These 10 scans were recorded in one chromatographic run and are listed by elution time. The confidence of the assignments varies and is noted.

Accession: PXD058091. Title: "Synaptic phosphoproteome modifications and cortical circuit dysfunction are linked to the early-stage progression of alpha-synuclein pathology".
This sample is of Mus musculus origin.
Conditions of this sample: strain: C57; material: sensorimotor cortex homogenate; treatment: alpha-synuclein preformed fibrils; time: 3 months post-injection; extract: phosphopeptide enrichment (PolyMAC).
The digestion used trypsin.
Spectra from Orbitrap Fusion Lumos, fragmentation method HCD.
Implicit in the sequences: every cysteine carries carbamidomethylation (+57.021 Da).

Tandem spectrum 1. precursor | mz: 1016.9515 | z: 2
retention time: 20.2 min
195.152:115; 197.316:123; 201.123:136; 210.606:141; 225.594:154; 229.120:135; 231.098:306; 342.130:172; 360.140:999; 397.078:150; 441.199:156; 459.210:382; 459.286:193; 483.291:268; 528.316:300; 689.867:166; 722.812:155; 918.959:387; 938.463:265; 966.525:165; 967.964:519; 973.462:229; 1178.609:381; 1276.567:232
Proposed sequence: TEEVLSPDGS[Phospho]PSKS[Phospho]PSKK
Confidence: 0.55
Could also be: TEEVLS[Phospho]PDGSPSKS[Phospho]PSKK, probability 0.20
Same sequence; the site is what is uncertain.
Ion assignments (best match): y4 = 459.286, y8 = 938.463, b2 = 231.098, b3 = 360.140, b4 = 459.210, y5-H3PO4 = 528.316, b3-H2O = 342.130, b4-H2O = 441.199, prec-H3PO4++ = 967.964, internal LS = 201.123

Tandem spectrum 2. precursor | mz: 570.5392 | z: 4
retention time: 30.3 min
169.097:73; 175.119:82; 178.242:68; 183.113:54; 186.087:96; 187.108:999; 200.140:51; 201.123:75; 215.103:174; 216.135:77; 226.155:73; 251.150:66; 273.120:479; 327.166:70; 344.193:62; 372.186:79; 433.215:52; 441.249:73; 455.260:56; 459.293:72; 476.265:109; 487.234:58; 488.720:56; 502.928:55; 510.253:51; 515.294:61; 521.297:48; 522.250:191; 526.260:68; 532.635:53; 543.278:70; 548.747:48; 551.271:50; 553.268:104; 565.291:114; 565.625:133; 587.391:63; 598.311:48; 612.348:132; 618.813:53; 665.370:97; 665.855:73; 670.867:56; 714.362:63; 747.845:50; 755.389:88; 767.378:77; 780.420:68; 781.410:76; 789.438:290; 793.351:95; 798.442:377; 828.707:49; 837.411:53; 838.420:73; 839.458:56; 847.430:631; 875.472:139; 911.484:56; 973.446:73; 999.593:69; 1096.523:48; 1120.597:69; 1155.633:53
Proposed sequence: DVSGQVPSAGKSS[Phospho]PTVDKAQLK
Confidence: 0.65
Could also be: DVSGQVPSAGKS[Phospho]SPTVDKAQLK, probability 0.15
Same sequence; the site is what is uncertain.
Ion assignments (best match): y4 = 459.293, y5 = 587.391, y9 = 999.593, y14++ = 755.389, y16++ = 847.430, y16+++ = 565.291, y17+++ = 598.311, b2 = 215.103, y11-H3PO4 = 1155.633, y16-H3PO4++ = 798.442, y16-H2O++ = 838.420, b12-NH3 = 1096.523, a2 = 187.108, internal SGQ = 273.120, internal SAGK = 344.193, internal VSGQ = 372.186, internal PSAGK = 441.249, y16+++ 13C = 565.625

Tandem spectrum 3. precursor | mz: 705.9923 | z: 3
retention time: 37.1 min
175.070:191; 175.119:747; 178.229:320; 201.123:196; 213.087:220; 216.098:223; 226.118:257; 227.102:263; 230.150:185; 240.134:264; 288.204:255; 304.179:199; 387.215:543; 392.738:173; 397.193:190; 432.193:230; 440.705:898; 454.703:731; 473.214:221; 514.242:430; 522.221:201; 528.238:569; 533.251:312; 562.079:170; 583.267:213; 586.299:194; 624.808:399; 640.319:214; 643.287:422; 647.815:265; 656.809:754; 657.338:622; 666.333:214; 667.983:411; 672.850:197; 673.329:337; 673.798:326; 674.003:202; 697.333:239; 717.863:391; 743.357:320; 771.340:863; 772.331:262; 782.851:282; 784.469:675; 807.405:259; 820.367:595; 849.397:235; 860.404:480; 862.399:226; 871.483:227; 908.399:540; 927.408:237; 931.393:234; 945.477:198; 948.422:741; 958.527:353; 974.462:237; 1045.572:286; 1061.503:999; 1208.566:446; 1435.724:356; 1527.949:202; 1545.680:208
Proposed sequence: DNREQQHFLQDCQELR
Confidence: 0.99
Ion assignments: y1 = 175.119, y2 = 288.204, y6 = 820.367, y7 = 948.422, y8 = 1061.503, y9 = 1208.566, y10++ = 673.329, b5 = 643.287, b6 = 771.340, b7 = 908.399, b7++ = 454.703, b8++ = 528.238, y7-NH3 = 931.393

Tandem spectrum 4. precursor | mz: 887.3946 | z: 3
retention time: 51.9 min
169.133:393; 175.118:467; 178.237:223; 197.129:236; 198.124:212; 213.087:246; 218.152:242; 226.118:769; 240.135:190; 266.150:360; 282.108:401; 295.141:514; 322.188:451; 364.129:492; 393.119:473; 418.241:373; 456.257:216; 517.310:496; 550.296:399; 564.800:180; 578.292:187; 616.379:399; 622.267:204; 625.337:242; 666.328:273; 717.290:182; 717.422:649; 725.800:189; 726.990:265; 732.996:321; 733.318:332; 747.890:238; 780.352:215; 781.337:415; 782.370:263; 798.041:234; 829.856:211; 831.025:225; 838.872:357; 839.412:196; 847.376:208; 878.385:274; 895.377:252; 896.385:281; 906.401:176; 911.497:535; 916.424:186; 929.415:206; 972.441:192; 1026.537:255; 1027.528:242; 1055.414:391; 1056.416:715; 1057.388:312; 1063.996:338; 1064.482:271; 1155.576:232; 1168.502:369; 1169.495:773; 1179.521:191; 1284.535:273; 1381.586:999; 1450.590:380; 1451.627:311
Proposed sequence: AVPVS[Phospho]PSAVEEDEDEDGHTVVATAR
Confidence: 0.80
Could also be: AVPVSPS[Phospho]AVEEDEDEDGHTVVATAR, probability 0.05
Same sequence; the site is what is uncertain.
Ion assignments (best match): y1 = 175.118, y4 = 418.241, y5 = 517.310, y6 = 616.379, y7 = 717.422, y9++ = 456.257, y10 = 1026.537, y11 = 1155.576, y11++ = 578.292, internal PVS[Phospho] = 364.129

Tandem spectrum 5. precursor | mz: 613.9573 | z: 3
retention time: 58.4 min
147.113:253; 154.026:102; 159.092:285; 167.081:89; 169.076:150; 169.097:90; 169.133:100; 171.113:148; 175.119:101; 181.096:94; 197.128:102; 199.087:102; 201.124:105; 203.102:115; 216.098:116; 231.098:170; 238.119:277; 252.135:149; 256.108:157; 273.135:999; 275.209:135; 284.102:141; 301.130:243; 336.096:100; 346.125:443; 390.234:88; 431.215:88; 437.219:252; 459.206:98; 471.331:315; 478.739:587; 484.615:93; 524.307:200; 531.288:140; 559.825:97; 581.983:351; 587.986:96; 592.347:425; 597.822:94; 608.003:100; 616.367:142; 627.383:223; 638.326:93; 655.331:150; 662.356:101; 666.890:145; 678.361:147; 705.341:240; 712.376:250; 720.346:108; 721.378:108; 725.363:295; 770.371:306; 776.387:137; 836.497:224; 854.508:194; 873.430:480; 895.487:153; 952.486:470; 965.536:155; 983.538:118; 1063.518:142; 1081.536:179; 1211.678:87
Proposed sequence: NWTEDIEGGISS[Phospho]PVKK
Confidence: 0.95
Ion assignments: y1 = 147.113, y2 = 275.209, y4 = 471.331, y5 = 638.326, y6 = 725.363, y9 = 952.486, y10 = 1081.536, y11++ = 597.822, y12++ = 655.331, y14++ = 770.371, b2 = 301.130, y6-H3PO4 = 627.383, y9-H3PO4 = 854.508, y10-H3PO4 = 983.538, y10-H2O = 1063.518, y12-H3PO4 = 1211.678, y14-H3PO4++ = 721.378, b2-NH3 = 284.102, a2 = 273.135, internal TED = 346.125, immonium W = 159.092

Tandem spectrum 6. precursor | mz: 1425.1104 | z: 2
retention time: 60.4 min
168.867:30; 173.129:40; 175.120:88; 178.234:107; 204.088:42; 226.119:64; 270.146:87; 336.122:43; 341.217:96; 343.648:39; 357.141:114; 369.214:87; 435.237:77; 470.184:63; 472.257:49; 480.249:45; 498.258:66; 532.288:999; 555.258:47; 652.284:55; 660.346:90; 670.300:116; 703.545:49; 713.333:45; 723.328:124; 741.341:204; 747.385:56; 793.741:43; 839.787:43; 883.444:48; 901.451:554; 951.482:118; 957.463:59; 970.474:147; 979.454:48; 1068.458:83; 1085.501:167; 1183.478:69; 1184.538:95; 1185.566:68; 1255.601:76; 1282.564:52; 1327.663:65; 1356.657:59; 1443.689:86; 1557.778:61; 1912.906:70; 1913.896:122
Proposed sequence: TVS[Phospho]VEGDAPGSDLSTAVDS[Phospho]PGSQPPYR
Confidence: 0.60
Could also be: T[Phospho]VSVEGDAPGSDLSTAVDS[Phospho]PGSQPPYR, probability 0.25
Same sequence; the site is what is uncertain.
Ion assignments (best match): y1 = 175.120, y3 = 435.237, y4 = 532.288, y5 = 660.346, y6 = 747.385, y8 = 901.451, y9 = 1068.458, y10 = 1183.478, y11 = 1282.564, y8-H2O = 883.444, y9-H3PO4 = 970.474, y10-H3PO4 = 1085.501, y12-H3PO4 = 1255.601, y13-H3PO4 = 1356.657, y14-H3PO4 = 1443.689, y19-H3PO4 = 1912.906, b3-H3PO4 = 270.146, b4-H3PO4 = 369.214, b5-H3PO4 = 498.258, b7-H3PO4 = 670.300, b8-H3PO4 = 741.341, a2 = 173.129, internal QP = 226.119, internal PGSD = 357.141, y19-H3PO4 13C = 1913.896

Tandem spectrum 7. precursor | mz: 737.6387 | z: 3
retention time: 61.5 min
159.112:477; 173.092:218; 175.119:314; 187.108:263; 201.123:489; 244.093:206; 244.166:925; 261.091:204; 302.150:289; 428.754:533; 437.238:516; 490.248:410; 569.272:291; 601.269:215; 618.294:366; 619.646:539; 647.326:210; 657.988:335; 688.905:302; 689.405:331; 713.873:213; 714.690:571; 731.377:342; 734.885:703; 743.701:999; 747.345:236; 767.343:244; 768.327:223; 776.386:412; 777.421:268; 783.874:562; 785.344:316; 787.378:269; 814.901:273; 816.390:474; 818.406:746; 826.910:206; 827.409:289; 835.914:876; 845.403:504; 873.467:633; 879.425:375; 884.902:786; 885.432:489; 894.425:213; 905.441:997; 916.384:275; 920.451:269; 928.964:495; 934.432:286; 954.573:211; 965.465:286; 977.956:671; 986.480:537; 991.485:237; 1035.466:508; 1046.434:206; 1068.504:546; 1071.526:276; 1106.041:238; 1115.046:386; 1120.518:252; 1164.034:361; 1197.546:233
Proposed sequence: SVAS[Phospho]NQSEMEYSSLQDMPK
Confidence: 0.75
Could also be: SVASNQS[Phospho]EMEYSSLQDMPK, probability 0.15; S[Phospho]VASNQSEMEYSSLQDMPK, probability 0.10
Same sequence; the site is what is uncertain.
Ion assignments (best match): y2 = 244.166, y5 = 618.294, y6 = 731.377, y7 = 818.406, y8 = 905.441, y9 = 1068.504, y10 = 1197.546, b2 = 187.108, y5-NH3 = 601.269, b6-H3PO4 = 569.272, b8-H3PO4 = 785.344, b9-H3PO4 = 916.384, a2 = 159.112

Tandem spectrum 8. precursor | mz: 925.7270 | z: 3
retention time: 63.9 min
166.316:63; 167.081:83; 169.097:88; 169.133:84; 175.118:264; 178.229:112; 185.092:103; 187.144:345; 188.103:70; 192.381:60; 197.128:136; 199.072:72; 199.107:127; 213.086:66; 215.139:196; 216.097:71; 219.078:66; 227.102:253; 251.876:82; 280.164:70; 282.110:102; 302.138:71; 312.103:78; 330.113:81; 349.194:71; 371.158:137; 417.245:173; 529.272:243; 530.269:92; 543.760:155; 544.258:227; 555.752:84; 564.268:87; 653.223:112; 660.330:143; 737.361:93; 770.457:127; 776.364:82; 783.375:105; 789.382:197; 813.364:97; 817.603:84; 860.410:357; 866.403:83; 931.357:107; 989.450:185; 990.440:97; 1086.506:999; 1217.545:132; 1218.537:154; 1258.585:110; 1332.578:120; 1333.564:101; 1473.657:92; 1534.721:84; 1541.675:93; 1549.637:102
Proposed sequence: QSMSS[Phospho]QSLDKAAEDMPEAEQDLER
Confidence: 0.35
Could also be: QSMSSQS[Phospho]LDKAAEDMPEAEQDLER, probability 0.30; QSMS[Phospho]SQSLDKAAEDMPEAEQDLER, probability 0.25
Same sequence; the site is what is uncertain.
Ion assignments (best match): y1 = 175.118, y3 = 417.245, y5 = 660.330, y6 = 789.382, y7 = 860.410, y8 = 989.450, y9 = 1086.506, y9++ = 543.760, y10 = 1217.545, y11 = 1332.578, y15++ = 866.403, b2 = 216.097, b2-NH3 = 199.072, b3-NH3 = 330.113, a2 = 188.103

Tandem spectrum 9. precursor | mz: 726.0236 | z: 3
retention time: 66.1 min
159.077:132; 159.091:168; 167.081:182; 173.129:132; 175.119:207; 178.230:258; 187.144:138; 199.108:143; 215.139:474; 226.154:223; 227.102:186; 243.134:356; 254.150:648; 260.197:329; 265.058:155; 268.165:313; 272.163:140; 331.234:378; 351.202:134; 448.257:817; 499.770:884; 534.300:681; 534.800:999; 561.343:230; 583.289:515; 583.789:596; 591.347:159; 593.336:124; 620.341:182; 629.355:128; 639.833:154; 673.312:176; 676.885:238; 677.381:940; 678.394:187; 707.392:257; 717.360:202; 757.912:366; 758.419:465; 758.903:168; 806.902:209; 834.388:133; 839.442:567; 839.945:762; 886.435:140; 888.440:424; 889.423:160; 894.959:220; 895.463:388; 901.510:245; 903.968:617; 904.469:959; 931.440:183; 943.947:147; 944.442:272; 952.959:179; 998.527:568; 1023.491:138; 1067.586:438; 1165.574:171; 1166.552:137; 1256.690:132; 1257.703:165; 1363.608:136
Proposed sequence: GTIEYTVESRDSLNS[Phospho]IALK
Confidence: 0.40
Could also be: GTIEYTVESRDS[Phospho]LNSIALK, probability 0.30; GTIEYTVES[Phospho]RDSLNSIALK, probability 0.15
Same sequence; the site is what is uncertain.
Ion assignments (best match): y2 = 260.197, y3 = 331.234, y14++ = 806.902, y15++ = 888.440, y16++ = 952.959, b2 = 159.077, b3 = 272.163, y9-NH3 = 1023.491, y11-H3PO4++ = 593.336, y13-H3PO4++ = 707.392, y14-H3PO4++ = 757.912, y15-H3PO4++ = 839.442, y16-H3PO4++ = 903.968, y16-H2O++ = 943.947, y16-NH3++ = 944.442, b3-H2O = 254.150, b13-H2O++ = 717.360, y14-H3PO4++ 13C = 758.419, y15-H3PO4++ 13C = 839.945, y16-H3PO4++ 13C = 904.469

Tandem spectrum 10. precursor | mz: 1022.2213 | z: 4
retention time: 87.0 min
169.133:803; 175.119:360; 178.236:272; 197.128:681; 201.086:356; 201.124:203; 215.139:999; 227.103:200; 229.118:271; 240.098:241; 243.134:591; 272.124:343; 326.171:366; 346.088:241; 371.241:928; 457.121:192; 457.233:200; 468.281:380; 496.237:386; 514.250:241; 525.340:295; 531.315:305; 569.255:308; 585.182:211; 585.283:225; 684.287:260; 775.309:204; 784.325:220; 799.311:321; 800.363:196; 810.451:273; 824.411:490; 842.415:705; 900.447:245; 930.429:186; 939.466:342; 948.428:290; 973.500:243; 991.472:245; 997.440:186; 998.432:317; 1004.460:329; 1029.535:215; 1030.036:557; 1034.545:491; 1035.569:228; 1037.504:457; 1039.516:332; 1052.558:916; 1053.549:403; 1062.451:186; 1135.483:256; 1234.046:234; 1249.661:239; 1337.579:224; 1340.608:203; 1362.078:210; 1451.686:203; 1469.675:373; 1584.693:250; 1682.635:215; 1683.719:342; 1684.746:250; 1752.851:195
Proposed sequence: ELAEAAKEPLPVEQDDDIEVIVDETSDHTEETS[Phospho]PVR
Confidence: 0.55
Could also be: ELAEAAKEPLPVEQDDDIEVIVDETSDHT[Phospho]EETSPVR, probability 0.15; ELAEAAKEPLPVEQDDDIEVIVDETSDHTEET[Phospho]SPVR, probability 0.15
Same sequence; the site is what is uncertain.
Ion assignments (best match): y1 = 175.119, y3 = 371.241, y8 = 998.432, y9 = 1135.483, y13++ = 784.325, y14 = 1682.635, y17++ = 997.440, b2 = 243.134, b5 = 514.250, b6 = 585.283, b8 = 842.415, b9 = 939.466, b10 = 1052.558, y8-H3PO4 = 900.447, y9-H3PO4 = 1037.504, y12-H3PO4 = 1340.608, y13-H3PO4 = 1469.675, y13-H2O++ = 775.309, y14-H3PO4 = 1584.693, y15-H3PO4 = 1683.719, b5-H2O = 496.237, b8-H2O = 824.411, b10-H2O = 1034.545, a2 = 215.139, internal PV-CO = 169.133, internal PV = 197.128, internal AE = 201.086, internal VE-CO = 201.124, internal EP = 227.103, internal VE = 229.118, internal AEA = 272.124, internal PVE = 326.171, internal DDD = 346.088, internal KEPL = 468.281, internal PVEQD = 569.255, internal PVEQDD = 684.287